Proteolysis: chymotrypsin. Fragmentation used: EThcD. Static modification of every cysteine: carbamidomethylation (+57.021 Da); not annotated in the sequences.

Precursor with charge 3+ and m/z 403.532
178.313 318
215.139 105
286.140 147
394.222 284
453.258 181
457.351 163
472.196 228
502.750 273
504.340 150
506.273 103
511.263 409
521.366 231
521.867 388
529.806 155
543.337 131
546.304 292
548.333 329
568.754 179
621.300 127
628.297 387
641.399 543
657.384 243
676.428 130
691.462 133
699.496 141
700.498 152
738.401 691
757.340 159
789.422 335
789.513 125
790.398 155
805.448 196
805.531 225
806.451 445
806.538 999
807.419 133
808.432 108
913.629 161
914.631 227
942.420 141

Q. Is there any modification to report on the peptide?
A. No, there is none to report.

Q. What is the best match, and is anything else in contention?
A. HLQGEREPGW (confidence 0.99)

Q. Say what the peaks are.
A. 738.40 is c(6), 511.26 is c(9)++, 628.30 is z(5), 502.75 is b(9)++, 472.20 is z(4), 453.26 is c(4), 757.34 is z(6), 942.42 is z(8)

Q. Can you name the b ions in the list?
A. b9.

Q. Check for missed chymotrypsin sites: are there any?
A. 1, namely after L2.

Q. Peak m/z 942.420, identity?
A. The signal at m/z 942.420 is annotated z(8): the last 8 residues (QGEREPGW), charge 1+.

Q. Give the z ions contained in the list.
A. z4, z5, z6 and z8.